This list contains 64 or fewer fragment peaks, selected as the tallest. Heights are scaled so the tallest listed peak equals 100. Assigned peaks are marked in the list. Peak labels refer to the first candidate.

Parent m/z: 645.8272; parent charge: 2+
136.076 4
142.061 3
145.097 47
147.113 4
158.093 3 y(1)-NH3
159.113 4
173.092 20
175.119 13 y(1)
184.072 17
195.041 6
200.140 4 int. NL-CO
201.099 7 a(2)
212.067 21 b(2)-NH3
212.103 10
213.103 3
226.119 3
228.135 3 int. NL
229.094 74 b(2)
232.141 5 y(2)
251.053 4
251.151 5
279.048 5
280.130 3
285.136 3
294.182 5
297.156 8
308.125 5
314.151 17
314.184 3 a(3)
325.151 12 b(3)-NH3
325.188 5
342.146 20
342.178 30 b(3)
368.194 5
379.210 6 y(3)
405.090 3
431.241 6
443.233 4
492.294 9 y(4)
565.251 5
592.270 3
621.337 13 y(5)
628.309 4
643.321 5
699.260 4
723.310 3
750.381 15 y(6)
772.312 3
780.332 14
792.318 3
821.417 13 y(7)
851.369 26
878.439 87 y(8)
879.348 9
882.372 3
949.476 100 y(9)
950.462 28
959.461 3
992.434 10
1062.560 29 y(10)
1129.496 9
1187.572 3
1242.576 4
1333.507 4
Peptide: NNLAGAEELFGR
Certainty: firm, 99%
Could also be: none found
Modified residues: none | Theoretical neutral mass: 1289.6364 Da | Precursor mass error: +2.7 ppm | Share of listed intensity explained: 55% | Bonds covered: 10 of 11 | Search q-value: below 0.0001 | Protein match: Clathrin heavy chain (cltca, A0A286YAZ4) | Protein positions: 355-366 | Precursor neutral mass: 1289.640 Da

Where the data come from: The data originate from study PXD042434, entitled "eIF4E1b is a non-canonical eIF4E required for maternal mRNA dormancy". The analysed material came from Danio rerio. The study asks how the germline-specific cap-binding protein eIF4E1b stores and represses maternal mRNAs in zebrafish. Interaction partners were identified by anti-GFP immunoprecipitation with mass spectrometry from oocytes and embryos expressing GFP-tagged eIF4E1b or eIF4E1c, with wild-type lysates as bead controls. TMT proteomics of embryo stages and proteomics of mutant gonads were also performed. The sample was digested using trypsin. Fragmentation used: HCD.